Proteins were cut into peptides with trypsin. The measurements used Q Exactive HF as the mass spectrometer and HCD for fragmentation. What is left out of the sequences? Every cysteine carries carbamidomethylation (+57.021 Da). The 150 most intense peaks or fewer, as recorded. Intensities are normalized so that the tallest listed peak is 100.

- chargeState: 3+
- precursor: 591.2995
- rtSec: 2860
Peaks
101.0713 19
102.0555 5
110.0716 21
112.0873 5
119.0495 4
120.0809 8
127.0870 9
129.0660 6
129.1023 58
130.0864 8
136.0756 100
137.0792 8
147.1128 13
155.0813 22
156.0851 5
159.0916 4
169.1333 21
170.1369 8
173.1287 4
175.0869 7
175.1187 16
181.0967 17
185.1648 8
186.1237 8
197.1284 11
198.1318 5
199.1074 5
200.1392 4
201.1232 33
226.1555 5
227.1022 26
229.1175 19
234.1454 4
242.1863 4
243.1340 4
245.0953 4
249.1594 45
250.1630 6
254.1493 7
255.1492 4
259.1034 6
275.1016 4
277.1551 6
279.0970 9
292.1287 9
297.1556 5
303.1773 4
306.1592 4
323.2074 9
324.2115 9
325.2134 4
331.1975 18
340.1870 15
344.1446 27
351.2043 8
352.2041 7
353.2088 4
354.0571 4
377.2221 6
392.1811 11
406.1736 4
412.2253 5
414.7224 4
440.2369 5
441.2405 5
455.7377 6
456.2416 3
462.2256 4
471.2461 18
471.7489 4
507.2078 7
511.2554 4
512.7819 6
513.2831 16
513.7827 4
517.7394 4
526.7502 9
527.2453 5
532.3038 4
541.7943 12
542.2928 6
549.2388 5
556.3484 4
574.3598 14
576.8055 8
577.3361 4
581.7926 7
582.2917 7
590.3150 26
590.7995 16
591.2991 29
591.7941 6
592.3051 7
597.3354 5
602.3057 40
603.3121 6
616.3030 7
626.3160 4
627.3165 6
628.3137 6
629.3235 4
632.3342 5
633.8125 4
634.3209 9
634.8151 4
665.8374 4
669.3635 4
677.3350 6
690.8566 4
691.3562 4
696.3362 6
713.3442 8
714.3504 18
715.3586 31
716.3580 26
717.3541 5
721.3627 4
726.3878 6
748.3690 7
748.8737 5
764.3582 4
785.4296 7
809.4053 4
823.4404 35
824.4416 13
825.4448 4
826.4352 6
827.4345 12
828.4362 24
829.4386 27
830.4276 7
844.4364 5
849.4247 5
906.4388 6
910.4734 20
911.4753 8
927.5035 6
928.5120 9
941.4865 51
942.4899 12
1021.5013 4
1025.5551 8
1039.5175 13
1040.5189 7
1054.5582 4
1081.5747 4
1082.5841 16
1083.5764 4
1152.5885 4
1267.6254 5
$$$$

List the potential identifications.
LYDLDIESPGHEQKK (99%)

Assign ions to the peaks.
101.0713 [immonium Q], 102.0555 [immonium E], 110.0716 [immonium H], 129.1023 [y(1)-H2O], 130.0864 [y(1)-NH3], 136.0756 [immonium Y], 137.0792 [immonium Y iso1], 147.1128 [y(1)], 249.1594 [a(2)], 250.1630 [a(2) iso1], 277.1551 [b(2)], 344.1446 [int DLD], 392.1811 [b(3)], 412.2253 [y(7)^2], 455.7377 [y(8)^2], 456.2416 [y(8)^2 iso1], 471.2461 [int LDIE], 507.2078 [int YDLD], 511.2554 [y(9)-H2O^2], 532.3038 [y(4)], 549.2388 [int PGHEQ], 576.8055 [y(10)^2], 591.2991 [parent^3], 634.3209 [y(11)^2], 669.3635 [y(5)], 677.3350 [int PGHEQK], 690.8566 [y(12)^2], 691.3562 [y(12)^2 iso1], 715.3586 [b(6)-H2O], 716.3580 [b(6)-H2O iso1], 726.3878 [y(6)], 748.3690 [y(13)^2], 748.8737 [y(13)^2 iso1], 823.4404 [y(7)], 824.4416 [y(7) iso1], 825.4448 [y(7) iso2], 910.4734 [y(8)], 911.4753 [y(8) iso1], 1021.5013 [y(9)-H2O], 1039.5175 [y(9)], 1040.5189 [y(9) iso1], 1152.5885 [y(10)], 1267.6254 [y(11)]

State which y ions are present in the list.
y1, y4, y5, y6, y7, y8, y9, y10, y11, y12 and y13.

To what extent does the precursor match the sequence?
The error is -1.2 ppm, given a calculated m/z of 591.3002.